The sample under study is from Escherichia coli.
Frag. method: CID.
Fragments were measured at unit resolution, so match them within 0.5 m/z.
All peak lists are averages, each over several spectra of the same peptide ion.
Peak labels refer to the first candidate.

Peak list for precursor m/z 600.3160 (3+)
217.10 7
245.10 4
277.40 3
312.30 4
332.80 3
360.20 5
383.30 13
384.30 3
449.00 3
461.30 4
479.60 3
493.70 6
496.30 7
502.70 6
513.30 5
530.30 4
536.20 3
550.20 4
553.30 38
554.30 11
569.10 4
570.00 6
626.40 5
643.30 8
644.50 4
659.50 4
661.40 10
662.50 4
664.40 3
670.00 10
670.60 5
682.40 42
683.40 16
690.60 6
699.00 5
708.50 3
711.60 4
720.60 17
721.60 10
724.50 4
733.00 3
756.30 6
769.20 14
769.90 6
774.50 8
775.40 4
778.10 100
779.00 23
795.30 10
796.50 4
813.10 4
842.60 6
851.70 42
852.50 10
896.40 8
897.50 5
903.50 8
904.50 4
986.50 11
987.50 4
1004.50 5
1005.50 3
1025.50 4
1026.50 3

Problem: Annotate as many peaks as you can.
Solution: 217.10 a2, 245.10 b2, 312.30 y2, 360.20 b3, 383.30 y3, 384.30 y3 M+1, 449.00 y8++, 461.30 b4, 496.30 y4, 530.30 b5-H2O, 553.30 y5, 554.30 y5 M+1, 570.00 y10++, 626.40 y11++, 643.30 b6-H2O or b12-H2O++, 661.40 b6, 662.50 b6 M+1, 664.40 y6-H2O, 670.00 y12++, 682.40 y6, 683.40 y6 M+1, 720.60 y13++, 769.20 y14-H2O++, 774.50 b7, 775.40 b7 M+1, 778.10 y14++, 795.30 y7, 813.10 b15++, 851.70 y15++, 896.40 y8, 897.50 y8 M+1, 903.50 b8, 904.50 b8 M+1, 986.50 b9-H2O, 987.50 b9-H2O M+1, 1004.50 b9, 1005.50 b9 M+1, 1025.50 y9, 1026.50 y9 M+1

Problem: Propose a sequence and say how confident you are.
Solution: PFDTSLLETLEGLAHR
Probability correct: 99%
Runners-up: none close

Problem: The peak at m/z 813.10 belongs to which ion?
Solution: At m/z 813.10: b15++, corresponding to the first 15 residues (PFDTSLLETLEGLAH), charge 2+.

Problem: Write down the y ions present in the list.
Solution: y2, y3, y4, y5, y6, y7, y8, y9, y10, y11, y12, y13, y14 and y15.

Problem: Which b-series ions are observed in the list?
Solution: b2, b3, b4, b6, b7, b8, b9 and b15.